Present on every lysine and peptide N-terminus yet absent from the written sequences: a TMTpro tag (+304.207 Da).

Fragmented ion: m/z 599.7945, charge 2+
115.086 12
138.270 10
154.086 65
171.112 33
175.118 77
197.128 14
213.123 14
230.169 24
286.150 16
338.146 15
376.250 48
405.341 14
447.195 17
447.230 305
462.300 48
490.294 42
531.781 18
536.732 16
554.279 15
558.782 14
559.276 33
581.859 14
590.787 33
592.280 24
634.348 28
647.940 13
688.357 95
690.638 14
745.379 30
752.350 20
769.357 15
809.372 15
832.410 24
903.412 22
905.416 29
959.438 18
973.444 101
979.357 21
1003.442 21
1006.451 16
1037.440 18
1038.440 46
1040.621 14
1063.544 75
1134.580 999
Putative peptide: ANM[+15.9949]DGSQR
ID confidence: 0.99
Modified residues: oxidation on M3; Calculated monoisotopic mass: 1197.5733 Da; Backbone bonds with an ion: 5 of 7; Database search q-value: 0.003; Source protein: Pro-epidermal growth factor (Egf, P01132); Protein positions: 545-552; Neutral mass: 1197.574 Da; Order not shown by the fragments: M3-D4, S6-Q7
Fragment assignments:
y4	447.230
b4-CH4SO	688.357
y1	175.118
b1	376.250
a2	462.300
b2	490.294
p-H2O++	590.787
b5-CH4SO	745.379
b6-CH4SO	832.410
b4	752.350
y2-NH3	286.150
b7-H2O	1006.451
b5	809.372

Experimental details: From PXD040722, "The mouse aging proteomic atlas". The sample was obtained from Mus musculus. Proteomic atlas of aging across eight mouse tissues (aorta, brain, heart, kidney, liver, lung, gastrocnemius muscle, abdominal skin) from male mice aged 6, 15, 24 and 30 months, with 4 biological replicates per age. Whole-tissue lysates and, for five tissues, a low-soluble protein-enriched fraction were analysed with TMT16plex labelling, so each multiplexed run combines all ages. The sample: strain: C57BL/6J; genotype: wild type; mixed in run: ages 6, 15, 24 and 30 months. Protein digestion was performed with trypsin. The data come from Orbitrap Fusion Lumos.